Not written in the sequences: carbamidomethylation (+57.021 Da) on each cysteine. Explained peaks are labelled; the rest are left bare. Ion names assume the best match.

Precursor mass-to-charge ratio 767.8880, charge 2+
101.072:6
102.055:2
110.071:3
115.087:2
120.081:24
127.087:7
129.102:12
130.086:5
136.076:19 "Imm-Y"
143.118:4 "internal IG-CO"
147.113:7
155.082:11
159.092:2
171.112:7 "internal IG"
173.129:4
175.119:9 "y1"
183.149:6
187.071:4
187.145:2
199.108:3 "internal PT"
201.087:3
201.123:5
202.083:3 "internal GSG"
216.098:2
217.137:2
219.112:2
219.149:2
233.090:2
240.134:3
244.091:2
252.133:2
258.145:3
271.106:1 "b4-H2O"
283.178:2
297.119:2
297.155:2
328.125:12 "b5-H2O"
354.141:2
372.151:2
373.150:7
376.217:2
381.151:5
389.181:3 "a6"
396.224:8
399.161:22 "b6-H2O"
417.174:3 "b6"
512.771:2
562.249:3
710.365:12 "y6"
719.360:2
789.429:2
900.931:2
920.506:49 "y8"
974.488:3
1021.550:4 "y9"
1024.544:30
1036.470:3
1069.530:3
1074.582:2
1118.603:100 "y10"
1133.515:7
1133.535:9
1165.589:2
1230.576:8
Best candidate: SGSGGAPTPIGMYALR, 90%
PTMs: none
Precursor mass error: +0.3 ppm
Taxon: Trypanosoma brucei
Stretches of unproven order: S1-A6, P9-I10, G11-L15

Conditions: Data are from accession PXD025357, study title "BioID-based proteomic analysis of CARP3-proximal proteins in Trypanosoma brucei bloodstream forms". The sample material stems from Trypanosoma brucei. Sample conditions: material: cells; time: bloodstream form. Digested with trypsin. The instrument used was Q Exactive. Fragments with a clear isotope pattern were recalculated as singly charged ions.